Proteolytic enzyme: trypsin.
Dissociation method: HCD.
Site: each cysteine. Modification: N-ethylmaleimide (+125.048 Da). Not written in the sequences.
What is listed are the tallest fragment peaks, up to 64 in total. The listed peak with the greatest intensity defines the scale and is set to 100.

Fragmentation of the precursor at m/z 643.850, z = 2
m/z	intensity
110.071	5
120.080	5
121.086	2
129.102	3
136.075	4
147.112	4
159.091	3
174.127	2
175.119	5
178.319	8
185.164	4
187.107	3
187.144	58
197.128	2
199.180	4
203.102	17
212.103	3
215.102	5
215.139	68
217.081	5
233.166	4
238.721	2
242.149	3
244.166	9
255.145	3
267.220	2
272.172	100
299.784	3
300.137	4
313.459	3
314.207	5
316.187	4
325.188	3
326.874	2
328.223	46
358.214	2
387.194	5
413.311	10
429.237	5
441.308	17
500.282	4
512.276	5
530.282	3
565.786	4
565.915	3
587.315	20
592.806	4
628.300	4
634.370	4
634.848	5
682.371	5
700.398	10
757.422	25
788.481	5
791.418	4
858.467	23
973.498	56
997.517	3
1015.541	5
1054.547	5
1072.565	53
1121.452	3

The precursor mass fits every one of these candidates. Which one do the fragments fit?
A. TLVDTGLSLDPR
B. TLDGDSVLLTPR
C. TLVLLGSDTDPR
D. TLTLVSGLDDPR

TLVDTGLSLDPR, candidate A.

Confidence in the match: 99%
Fragment annotation: 175.119 [y1], 272.172 [y2], 387.194 [y3], 500.282 [y4], 757.422 [y7], 858.467 [y8], 973.498 [y9], 1072.565 [y10], 215.139 [b2], 314.207 [b3], 429.237 [b4], 530.282 [b5], 700.398 [b7], 1015.541 [b10], 255.145 [y2-NH3], 1054.547 [y10-H2O], 197.128 [b2-H2O], 512.276 [b5-H2O], 682.371 [b7-H2O], 997.517 [b10-H2O], 187.144 [a2], 634.848 [precursor-H2O++], 187.107 [int. VD-CO], 215.102 [int. VD], 217.081 [int. DT]